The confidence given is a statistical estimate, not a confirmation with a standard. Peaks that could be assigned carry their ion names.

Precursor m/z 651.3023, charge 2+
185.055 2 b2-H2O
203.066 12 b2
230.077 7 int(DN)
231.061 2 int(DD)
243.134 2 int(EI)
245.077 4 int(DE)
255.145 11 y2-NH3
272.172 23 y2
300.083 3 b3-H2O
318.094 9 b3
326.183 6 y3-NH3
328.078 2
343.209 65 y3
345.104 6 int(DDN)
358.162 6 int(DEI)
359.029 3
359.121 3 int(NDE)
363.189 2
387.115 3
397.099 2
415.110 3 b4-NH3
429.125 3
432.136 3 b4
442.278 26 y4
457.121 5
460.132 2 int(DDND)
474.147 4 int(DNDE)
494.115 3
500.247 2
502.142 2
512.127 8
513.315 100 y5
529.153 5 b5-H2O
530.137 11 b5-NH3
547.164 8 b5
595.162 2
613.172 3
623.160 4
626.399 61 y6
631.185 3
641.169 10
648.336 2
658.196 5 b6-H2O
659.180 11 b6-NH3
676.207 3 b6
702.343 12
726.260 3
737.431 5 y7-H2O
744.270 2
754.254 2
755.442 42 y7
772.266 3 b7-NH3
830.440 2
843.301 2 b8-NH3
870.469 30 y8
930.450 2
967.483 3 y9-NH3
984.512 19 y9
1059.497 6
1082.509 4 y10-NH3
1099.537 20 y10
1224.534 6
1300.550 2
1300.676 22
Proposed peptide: SDDNDEIAVAPR
Confidence in the match: 0.99
Modifications: none
Matched intensity: 82%
Protein match: Nucleoporin NUP133 (NUP133, P36161)
Protein positions: 126-137
Species: Saccharomyces cerevisiae
Stretches of unproven order: S1-D2, P11-R12

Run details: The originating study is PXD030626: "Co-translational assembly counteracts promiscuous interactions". Material from Saccharomyces cerevisiae was analysed. Sample conditions: material: affinity pull-down eluate. Digestion of the proteins employed trypsin. Recorded on Orbitrap Fusion Lumos. Fragment peaks have been charge-reduced to 1+ wherever their charge could be determined.